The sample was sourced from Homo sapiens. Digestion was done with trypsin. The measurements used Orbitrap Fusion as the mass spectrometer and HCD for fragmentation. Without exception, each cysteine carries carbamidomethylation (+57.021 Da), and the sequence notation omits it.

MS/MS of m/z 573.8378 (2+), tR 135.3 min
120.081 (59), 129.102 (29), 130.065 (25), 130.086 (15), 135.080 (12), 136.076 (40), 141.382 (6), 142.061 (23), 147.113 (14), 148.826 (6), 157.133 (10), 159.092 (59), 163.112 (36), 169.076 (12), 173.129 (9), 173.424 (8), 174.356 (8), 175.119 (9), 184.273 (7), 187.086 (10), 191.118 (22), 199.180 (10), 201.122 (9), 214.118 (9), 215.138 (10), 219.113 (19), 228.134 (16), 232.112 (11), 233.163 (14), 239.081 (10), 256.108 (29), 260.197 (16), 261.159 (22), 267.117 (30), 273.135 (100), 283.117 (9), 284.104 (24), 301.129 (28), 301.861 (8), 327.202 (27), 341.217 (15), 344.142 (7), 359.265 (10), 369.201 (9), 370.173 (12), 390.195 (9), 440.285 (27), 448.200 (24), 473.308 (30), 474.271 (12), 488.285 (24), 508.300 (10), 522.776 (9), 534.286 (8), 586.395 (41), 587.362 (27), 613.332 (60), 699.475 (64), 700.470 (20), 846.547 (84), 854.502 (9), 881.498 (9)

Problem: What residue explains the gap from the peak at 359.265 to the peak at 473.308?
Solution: Gap: 114.043 | Match: asparagine (N) | Residue mass: 114.043

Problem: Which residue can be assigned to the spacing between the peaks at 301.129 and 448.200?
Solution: The peaks are 147.071 apart, matching phenylalanine (F) with residue mass 147.068.

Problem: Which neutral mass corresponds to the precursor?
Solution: The calculation (m/z − 1.00728) × 2 returns 1145.661 Da.

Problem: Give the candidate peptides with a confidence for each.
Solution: NWFIINVIK
Assignment confidence: 99%
Could also be: none found

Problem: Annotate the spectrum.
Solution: 120.081 is Imm-F | 129.102 is y1-H2O | 130.086 is y1-NH3 | 147.113 is y1 | 159.092 is Imm-W | 214.118 is int NV | 228.134 is int IN | 233.163 is int FI-CO | 260.197 is y2 | 261.159 is int FI | 273.135 is a2 | 283.117 is b2-H2O | 284.104 is b2-NH3 | 301.129 is b2 | 327.202 is int INV | 341.217 is int IIN | 359.265 is y3 | 440.285 is int IINV | 448.200 is b3 | 473.308 is y4 | 488.285 is int FIIN | 508.300 is y8-NH3(2+) | 586.395 is y5 | 699.475 is y6 | 846.547 is y7

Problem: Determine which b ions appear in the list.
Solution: b2 and b3.

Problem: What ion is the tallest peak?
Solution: m/z 273.135 is a2: the first 2 residues (NW), charge 1+, minus CO.

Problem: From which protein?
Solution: Prenylcysteine oxidase 1 (PCYOX1, Q9UHG3), residues 132 to 140.